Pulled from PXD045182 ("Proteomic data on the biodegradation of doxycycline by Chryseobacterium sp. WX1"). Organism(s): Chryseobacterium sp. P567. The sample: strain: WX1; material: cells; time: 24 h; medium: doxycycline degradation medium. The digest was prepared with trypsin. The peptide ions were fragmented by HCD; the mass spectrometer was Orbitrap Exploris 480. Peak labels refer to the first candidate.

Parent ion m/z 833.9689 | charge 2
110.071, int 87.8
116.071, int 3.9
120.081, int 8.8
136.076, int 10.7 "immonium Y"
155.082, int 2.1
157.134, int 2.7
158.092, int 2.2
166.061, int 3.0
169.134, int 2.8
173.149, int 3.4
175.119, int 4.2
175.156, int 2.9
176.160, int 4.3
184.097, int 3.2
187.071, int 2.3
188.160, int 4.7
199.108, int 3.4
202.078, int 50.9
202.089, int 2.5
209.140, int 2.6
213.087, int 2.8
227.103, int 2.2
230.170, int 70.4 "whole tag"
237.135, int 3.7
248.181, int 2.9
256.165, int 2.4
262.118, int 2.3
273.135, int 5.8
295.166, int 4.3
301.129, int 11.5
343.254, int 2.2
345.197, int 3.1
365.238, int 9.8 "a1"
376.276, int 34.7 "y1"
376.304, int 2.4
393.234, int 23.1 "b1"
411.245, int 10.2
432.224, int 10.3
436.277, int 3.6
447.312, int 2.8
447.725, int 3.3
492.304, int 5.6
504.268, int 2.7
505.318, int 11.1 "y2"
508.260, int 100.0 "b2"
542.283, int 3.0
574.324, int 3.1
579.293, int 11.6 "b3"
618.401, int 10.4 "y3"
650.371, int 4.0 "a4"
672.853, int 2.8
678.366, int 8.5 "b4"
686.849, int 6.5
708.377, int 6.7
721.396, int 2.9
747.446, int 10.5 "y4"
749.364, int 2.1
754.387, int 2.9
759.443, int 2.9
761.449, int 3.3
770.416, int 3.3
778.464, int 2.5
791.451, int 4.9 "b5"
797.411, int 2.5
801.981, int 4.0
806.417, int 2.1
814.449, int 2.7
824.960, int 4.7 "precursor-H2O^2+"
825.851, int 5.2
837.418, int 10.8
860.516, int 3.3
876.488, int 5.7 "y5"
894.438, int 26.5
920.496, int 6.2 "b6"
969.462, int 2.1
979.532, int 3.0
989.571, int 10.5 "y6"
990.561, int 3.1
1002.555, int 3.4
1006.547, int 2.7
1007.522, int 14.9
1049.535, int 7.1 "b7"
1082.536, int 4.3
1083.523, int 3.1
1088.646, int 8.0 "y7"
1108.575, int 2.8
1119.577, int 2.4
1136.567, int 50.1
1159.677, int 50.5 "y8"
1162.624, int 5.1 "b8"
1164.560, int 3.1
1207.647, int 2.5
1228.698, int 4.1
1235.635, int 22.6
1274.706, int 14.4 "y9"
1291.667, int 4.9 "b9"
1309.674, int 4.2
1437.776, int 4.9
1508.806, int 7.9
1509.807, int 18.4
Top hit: (+229.16)-YN(+0.98)AVIEEIEK(+229.16)
Reliability: almost certain
Modifications: a TMT 6/10/11-plex tag on the N-terminus, deamidation on N2 and a TMT 6/10/11-plex tag on K10; Monoisotopic mass: 1665.9231 Da; Precursor error: +0.1 ppm; Matched intensity: 44%; Backbone bonds with an ion: 9 of 9; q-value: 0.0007; Precursor neutral mass: 1665.923 Da